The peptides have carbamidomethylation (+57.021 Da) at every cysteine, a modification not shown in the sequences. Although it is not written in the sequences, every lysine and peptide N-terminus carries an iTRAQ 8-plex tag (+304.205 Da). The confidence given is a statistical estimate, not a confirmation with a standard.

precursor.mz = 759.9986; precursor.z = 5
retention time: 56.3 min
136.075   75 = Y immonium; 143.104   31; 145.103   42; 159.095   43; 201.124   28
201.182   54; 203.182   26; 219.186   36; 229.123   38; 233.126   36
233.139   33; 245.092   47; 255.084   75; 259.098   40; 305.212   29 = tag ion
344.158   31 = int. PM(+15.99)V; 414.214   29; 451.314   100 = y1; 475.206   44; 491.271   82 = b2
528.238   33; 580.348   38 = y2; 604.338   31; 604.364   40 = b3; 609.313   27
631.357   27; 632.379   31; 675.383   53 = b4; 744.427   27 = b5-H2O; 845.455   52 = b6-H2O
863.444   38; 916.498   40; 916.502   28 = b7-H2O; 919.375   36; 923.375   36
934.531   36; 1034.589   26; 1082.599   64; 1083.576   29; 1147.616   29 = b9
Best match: GELASTAVNAPM(+15.99)VPSEVLTELQPYVDLAEK
Posterior probability: 0.60
Alternative assignments: none
Precursor neutral mass: 3794.957 Da

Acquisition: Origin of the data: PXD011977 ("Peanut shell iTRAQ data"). The sample under study is from Arachis hypogaea. Sample details: run type: fraction series; material: shell; extract: high-pH reversed-phase peptide fraction; itraq channels: mixed treatment conditions. The protein sample was treated with trypsin for digestion. The instrument was TripleTOF 5600.